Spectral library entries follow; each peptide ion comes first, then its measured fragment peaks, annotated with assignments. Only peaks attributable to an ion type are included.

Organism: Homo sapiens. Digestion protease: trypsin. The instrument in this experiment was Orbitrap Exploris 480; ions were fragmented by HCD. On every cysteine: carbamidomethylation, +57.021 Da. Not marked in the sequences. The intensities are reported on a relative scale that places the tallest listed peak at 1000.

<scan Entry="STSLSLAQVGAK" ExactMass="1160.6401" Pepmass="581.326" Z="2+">
<mz>129.103 130.086 147.113 161.093 171.077 189.087 201.123 258.108 275.172 285.157 374.241 573.337 686.425 773.454 886.534 973.576</mz>
<intensity>292 152 283 253 216 293 130 508 187 141 209 841 343 1000 210 425</intensity>
<ion>"y1-H2O" "y1-NH3" "y1" "a2" "b2-H2O" "b2" "y2-NH3" "b3-H2O" "y3" "internal QVG" "y4" "y6" "y7" "y8" "y9" "y10"</ion>
</scan>
ID confidence: 0.99